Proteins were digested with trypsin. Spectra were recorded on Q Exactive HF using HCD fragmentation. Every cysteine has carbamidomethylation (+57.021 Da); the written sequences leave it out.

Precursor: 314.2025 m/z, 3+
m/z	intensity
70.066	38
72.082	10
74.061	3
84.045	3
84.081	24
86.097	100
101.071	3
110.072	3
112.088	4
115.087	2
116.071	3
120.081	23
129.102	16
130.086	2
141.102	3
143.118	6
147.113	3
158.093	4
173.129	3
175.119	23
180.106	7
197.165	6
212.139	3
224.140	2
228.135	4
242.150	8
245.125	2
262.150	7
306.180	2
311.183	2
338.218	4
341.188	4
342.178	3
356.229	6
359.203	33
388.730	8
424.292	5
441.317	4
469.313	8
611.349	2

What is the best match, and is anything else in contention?
KVQLLPSR - 99%

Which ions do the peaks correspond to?
70.066 immonium P, 72.082 immonium V, 84.045 immonium Q-NH3, 84.081 immonium K-NH3, 86.097 immonium L/I, 101.071 immonium Q, 112.088 immonium R-NH3, 158.093 y1-NH3, 175.119 y1, 180.106 y3^2, 228.135 y4-NH3^2, 242.150 internal QL, 245.125 y2-NH3, 262.150 y2, 338.218 b3-H2O, 342.178 y3-NH3, 356.229 b3, 359.203 y3, 441.317 a4, 469.313 b4

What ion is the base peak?
The ion at m/z 86.097 is immonium L/I, corresponding to the immonium ion of leucine or isoleucine.

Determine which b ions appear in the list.
b3 and b4.